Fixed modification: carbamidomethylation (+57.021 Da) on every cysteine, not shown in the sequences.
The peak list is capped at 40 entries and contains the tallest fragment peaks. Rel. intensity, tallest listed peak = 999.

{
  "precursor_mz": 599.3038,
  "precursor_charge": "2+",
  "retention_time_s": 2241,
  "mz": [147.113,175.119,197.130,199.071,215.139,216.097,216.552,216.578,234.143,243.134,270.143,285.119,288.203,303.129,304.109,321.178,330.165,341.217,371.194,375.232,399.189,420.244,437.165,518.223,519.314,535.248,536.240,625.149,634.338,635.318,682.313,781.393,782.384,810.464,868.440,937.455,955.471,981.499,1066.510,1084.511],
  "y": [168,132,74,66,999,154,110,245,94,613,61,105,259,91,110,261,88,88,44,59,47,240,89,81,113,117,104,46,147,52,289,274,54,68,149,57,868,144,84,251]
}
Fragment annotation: [(147.113, "y1"), (215.139, "a2"), (234.143, "y2"), (243.134, "b2"), (321.178, "y3"), (330.165, "b3"), (399.189, "b4-H2O"), (420.244, "y4"), (437.165, "internal-SSFD"), (519.314, "y5"), (634.338, "y6"), (868.440, "y8"), (937.455, "y9-H2O"), (955.471, "y9"), (1066.510, "y10-H2O"), (1084.511, "y10")]
Best candidate: IESSFDVVSSK [confident, 99%]
Modifications: none; Molecular formula: C52H84N12O20; Precursor error: +0.5 ppm; Explained intensity: 60%; Cleavages seen: 9 of 10; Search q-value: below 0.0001; Neutral mass: 1196.593 Da; Order not fixed by the main ion series: S4-F5

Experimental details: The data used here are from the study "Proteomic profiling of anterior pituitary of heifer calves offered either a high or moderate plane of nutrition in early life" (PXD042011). Organism: Bos taurus. Recorded for this sample: material: anterior pituitary; treatment: high plane of nutrition; time: 21 weeks of age. Proteolysis was carried out with trypsin. The peptide ions were fragmented by HCD; the mass spectrometer was Q Exactive HF.